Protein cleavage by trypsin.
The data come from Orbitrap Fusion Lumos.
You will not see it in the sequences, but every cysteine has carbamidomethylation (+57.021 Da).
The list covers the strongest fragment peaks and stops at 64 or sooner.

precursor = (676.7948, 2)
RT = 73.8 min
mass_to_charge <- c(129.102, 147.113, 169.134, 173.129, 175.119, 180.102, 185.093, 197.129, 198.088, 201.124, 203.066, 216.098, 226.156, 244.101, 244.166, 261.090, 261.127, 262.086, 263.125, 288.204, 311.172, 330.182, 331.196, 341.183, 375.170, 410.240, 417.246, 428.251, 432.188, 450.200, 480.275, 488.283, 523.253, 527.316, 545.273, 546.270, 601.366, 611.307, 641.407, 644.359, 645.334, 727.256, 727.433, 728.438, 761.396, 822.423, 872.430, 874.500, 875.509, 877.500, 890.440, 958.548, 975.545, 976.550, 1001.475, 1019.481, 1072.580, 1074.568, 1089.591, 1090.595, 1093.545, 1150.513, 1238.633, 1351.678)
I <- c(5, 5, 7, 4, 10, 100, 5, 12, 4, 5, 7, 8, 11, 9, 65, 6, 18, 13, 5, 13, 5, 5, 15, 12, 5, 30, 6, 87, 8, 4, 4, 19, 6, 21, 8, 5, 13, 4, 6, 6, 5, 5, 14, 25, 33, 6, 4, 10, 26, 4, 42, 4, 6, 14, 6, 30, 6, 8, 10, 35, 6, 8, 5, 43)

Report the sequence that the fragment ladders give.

The precursor appears at m/z 676.7948 with charge 2+; its neutral mass is 1351.575 Da.

With water plus a proton (19.018) as the starting point, the y ladder from the C-terminus reads:
y1 175.119: +156.101 = R
y2 288.204: +113.085 = L/I
y3 417.246: +129.042 = E
y4 488.283: +71.037 = A
y5 601.366: +113.083 = L/I
y6 761.396: +160.030 = C(+57.02)
y7 890.440: +129.044 = E
y8 1019.481: +129.041 = E
y9 1150.513: +131.032 = M
Last y ion to MH+: 202.07 = a gap that may be A + M, or D + S (this step gives no order)

Together the steps give (202.07 Da)MEECLAELR, with each open stretch written as its mass. L is written for L/I.

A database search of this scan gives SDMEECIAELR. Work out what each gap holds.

202.07 Da is SD, whose residues add up to 202.059.
Calculated mass 1351.575 Da; observed 1351.575 Da.

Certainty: almost certain
Matched peaks: [(175.119, "y(1)"), (203.066, "b(2)"), (288.204, "y(2)"), (417.246, "y(3)"), (488.283, "y(4)"), (601.366, "y(5)"), (761.396, "y(6)"), (872.430, "y(7)-H2O"), (890.440, "y(7)"), (1001.475, "y(8)-H2O"), (1019.481, "y(8)"), (1150.513, "y(9)")]
Probably mixed in: IM[+15.9949]NTFSIVPSPK, charge 2, m/z 675.36; its peaks: y(1) 147.113, y(2) 244.166, b(2) 261.127, y(3) 331.196, b(3) 375.170, y(4) 428.251, y(5) 527.316, y(7) 727.433, y(8) 874.500, y(9) 975.545, y(10) 1089.591